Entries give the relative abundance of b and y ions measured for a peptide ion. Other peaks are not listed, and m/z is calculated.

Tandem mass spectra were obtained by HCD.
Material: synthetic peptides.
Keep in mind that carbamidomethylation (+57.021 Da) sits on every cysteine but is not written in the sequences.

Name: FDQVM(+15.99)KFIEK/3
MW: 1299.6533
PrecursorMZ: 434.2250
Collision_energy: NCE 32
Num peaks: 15
147.113 100 y(1)
263.103 29 b(2)
276.155 50 y(2)
332.705 5 y(5)(2+)
389.239 46 y(3)
391.161 23 b(3)
406.223 17 y(6)(2+)
455.757 20 y(7)(2+)
519.786 9 y(8)(2+)
536.308 78 y(4)
577.300 40 y(9)(2+)
664.403 46 y(5)
765.360 19 b(6)
811.438 37 y(6)
910.507 20 y(7)

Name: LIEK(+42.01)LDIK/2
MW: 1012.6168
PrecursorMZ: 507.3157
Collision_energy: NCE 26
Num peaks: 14
147.113 5 y(1)
227.175 33 b(2)
260.197 17 y(2)
356.218 2 b(3)
375.224 5 y(3)
394.232 4 y(6)(2+)
450.774 10 y(7)(2+)
488.308 7 y(4)
526.324 3 b(4)
639.408 1 b(5)
658.413 13 y(5)
754.435 5 b(6)
787.456 100 y(6)
900.540 13 y(7)

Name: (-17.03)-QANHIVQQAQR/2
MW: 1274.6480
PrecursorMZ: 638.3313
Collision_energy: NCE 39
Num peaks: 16
175.119 20 y(1)
183.076 3 b(2)
297.119 1 b(3)
303.178 5 y(2)
374.215 11 y(3)
434.178 78 b(4)
490.275 6 y(8)(2+)
502.273 14 y(4)
547.262 20 b(5)
630.332 38 y(5)
646.331 10 b(6)
729.400 100 y(6)
774.389 5 b(7)
842.484 48 y(7)
902.448 2 b(8)
979.543 4 y(8)

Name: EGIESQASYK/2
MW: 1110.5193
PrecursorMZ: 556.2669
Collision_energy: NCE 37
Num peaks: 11
147.113 38 y(1)
187.071 40 b(2)
300.155 8 b(3)
310.176 49 y(2)
397.208 67 y(3)
468.245 54 y(4)
596.304 17 y(5)
683.336 100 y(6)
812.378 79 y(7)
925.463 6 y(8)
982.484 8 y(9)

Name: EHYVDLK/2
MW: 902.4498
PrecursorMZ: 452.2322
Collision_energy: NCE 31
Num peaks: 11
147.113 55 y(1)
260.197 100 y(2)
267.109 60 b(2)
375.224 16 y(3)
387.711 12 y(6)(2+)
430.172 24 b(3)
474.292 11 y(4)
529.241 3 b(4)
637.356 32 y(5)
644.267 16 b(5)
757.352 1 b(6)

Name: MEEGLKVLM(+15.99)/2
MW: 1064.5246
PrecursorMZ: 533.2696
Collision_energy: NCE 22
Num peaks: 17
166.053 47 y(1)
261.090 87 b(2)
279.137 12 y(2)
378.206 4 y(3)
390.133 21 b(3)
403.228 4 y(7)(2+)
447.154 4 b(4)
450.747 2 b(8)(2+)
467.749 9 y(8)(2+)
506.301 24 y(4)
560.238 11 b(5)
619.385 9 y(5)
676.406 44 y(6)
688.333 4 b(6)
805.449 100 y(7)
900.486 37 b(8)
934.491 22 y(8)

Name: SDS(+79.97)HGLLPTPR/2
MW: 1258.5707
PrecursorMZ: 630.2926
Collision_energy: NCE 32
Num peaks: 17
175.119 10 y(1)
203.066 2 b(2)
272.172 18 y(2)
370.065 2 b(3)
373.219 6 y(3)
445.764 38 y(8)(2+)
470.272 93 y(4)
507.124 3 b(4)
529.263 7 y(9)(2+)
564.145 7 b(5)
583.356 57 y(5)
586.777 2 y(10)(2+)
677.229 10 b(6)
696.440 30 y(6)
753.462 100 y(7)
790.313 8 b(7)
890.521 5 y(8)

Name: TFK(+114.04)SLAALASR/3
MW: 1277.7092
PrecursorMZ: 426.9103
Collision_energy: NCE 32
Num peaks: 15
175.119 34 y(1)
223.640 7 y(4)(2+)
249.123 10 b(2)
262.151 19 y(2)
333.188 100 y(3)
446.272 75 y(4)
491.261 6 b(3)
517.309 78 y(5)
588.346 49 y(6)
589.338 12 y(10)(2+)
691.377 4 b(5)
701.430 6 y(7)
762.414 9 b(6)
788.462 11 y(8)
833.452 8 b(7)

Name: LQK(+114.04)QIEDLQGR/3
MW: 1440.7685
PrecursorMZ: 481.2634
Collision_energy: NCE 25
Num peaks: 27
175.119 3 y(1)
180.603 1 y(3)(2+)
232.140 21 y(2)
237.145 5 y(4)(2+)
242.150 24 b(2)
242.648 1 b(3)(2+)
294.659 3 y(5)(2+)
306.677 12 b(4)(2+)
359.180 2 y(6)(2+)
360.199 48 y(3)
363.219 7 b(5)(2+)
415.722 5 y(7)(2+)
427.740 8 b(6)(2+)
473.283 34 y(4)
484.288 14 b(3)
485.254 9 b(7)(2+)
541.796 2 b(8)(2+)
588.310 100 y(5)
600.820 37 y(9)(2+)
612.346 29 b(4)
664.849 8 y(10)(2+)
717.353 55 y(6)
725.430 11 b(5)
830.437 11 y(7)
854.473 2 b(6)
958.495 1 y(8)
969.500 6 b(7)

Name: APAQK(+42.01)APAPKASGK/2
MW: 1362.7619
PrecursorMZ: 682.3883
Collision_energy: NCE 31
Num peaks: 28
147.113 2 y(1)
169.097 14 b(2)
204.134 6 y(2)
240.134 9 b(3)
291.166 11 y(3)
362.203 12 y(4)
368.193 18 b(4)
378.224 1 y(8)(2+)
490.298 1 y(5)
537.309 2 b(11)(2+)
538.298 32 b(5)
562.825 8 y(11)(2+)
580.825 2 b(12)(2+)
587.351 39 y(6)
598.343 9 y(12)(2+)
609.336 35 b(6)
646.870 36 y(13)(2+)
658.388 5 y(7)
706.388 5 b(7)
755.441 100 y(8)
777.425 12 b(8)
826.478 56 y(9)
996.584 29 y(10)
1002.573 3 b(10)
1073.610 3 b(11)
1124.642 5 y(11)
1160.642 2 b(12)
1195.679 17 y(12)

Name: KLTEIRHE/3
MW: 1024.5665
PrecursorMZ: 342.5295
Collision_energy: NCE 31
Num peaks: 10
148.060 30 y(1)
277.656 18 y(4)(2+)
285.119 29 y(2)
342.177 7 y(5)(2+)
392.701 31 y(6)(2+)
441.220 32 y(3)
449.243 10 y(7)(2+)
554.305 84 y(4)
683.347 86 y(5)
784.395 100 y(6)

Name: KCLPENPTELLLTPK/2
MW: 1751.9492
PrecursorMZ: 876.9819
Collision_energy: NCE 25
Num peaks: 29
147.113 8 y(1)
244.166 60 y(2)
289.133 16 b(2)
345.213 20 y(3)
402.217 56 b(3)
458.297 3 y(4)
571.381 4 y(5)
591.795 6 b(10)(2+)
628.312 10 b(5)
648.337 10 b(11)(2+)
676.377 24 y(12)(2+)
684.465 3 y(6)
704.879 5 b(12)(2+)
732.919 18 y(13)(2+)
742.355 12 b(6)
755.403 14 b(13)(2+)
803.929 3 b(14)(2+)
812.934 23 y(14)(2+)
1011.608 25 y(9)
1069.498 6 b(9)
1125.651 14 y(10)
1182.582 6 b(10)
1254.694 4 y(11)
1295.666 9 b(11)
1351.747 100 y(12)
1408.750 17 b(12)
1464.831 26 y(13)
1509.798 39 b(13)
1624.861 11 y(14)

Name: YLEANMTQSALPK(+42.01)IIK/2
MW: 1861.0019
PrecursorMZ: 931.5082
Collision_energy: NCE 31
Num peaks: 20
147.113 6 y(1)
260.197 7 y(2)
277.155 25 b(2)
373.281 7 y(3)
406.197 16 b(3)
477.234 6 b(4)
543.386 2 y(4)
591.277 5 b(5)
640.439 100 y(5)
722.318 4 b(6)
753.523 16 y(6)
823.365 1 b(7)
824.560 14 y(7)
911.592 33 y(8)
1039.651 18 y(9)
1140.699 43 y(10)
1271.739 14 y(11)
1385.782 15 y(12)
1456.819 7 y(13)
1585.862 5 y(14)